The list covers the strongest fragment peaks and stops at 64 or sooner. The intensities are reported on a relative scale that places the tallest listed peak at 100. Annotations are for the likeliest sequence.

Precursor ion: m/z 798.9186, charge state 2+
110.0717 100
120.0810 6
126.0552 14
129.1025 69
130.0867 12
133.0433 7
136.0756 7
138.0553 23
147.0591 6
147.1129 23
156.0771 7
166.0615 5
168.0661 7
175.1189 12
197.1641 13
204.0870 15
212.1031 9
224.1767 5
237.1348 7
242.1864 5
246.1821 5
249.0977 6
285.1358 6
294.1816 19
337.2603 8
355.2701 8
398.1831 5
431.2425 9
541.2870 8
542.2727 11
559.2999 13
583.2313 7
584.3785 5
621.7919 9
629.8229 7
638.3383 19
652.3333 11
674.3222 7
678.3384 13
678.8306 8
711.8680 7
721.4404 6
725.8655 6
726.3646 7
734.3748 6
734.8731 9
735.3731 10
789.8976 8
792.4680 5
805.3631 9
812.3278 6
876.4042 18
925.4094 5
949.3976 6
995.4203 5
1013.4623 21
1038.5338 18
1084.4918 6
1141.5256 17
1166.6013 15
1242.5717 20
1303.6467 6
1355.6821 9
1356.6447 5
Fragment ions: 147.1129 y1 +K; 294.1816 y2 +F; 431.2425 y3 +H; 559.2999 y4 +Q; 674.3222 y5 +D; 805.3631 y6 +M; 876.4042 y7 +A; 1013.4623 y8 +H; 1084.4918 y9 +A; 1141.5256 y10 +G; 1242.5717 y11 +T; 621.7919 y11 2+; 678.3384 y12 2+ +L; 734.8731 y13 2+ +L; 242.1864 b2 +KL; 355.2701 b3 +L; 584.3785 b6 +TGA; 721.4404 b7 +H; 792.4680 b8 +A; 1038.5338 b10 +MD; 1166.6013 b11 +Q; 1303.6467 b12 +H; 652.3333 b12 2+; 725.8655 b13 2+ +F; 129.1025 y1-H2O; 130.0867 y1-NH3; 541.2870 y4-H2O; 542.2727 y4-NH3; 726.3646 y13-NH3 2+; 224.1767 b2-H2O; 337.2603 b3-H2O; 285.1358 int HF; 110.0717 imm. H; 120.0810 imm. F; 735.3731 y13 2+ 13C
Top candidate: KLLTGAHAMDQHFK
Confidence: very strong
Formula: C71H113N21O19S
Cleavages seen: 13 of 13
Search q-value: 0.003
From protein: Glucose-6-phosphate isomerase (M513_06373, A0A085M671)
Protein positions: 445-458
Organism: Trichuris suis
Observed mass: 1595.823 Da
Order not shown by the fragments: none

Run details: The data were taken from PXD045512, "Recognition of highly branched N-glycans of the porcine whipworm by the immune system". Sample species: Trichuris suis. The peptides come from proteins digested with trypsin. Which instrument? Q Exactive.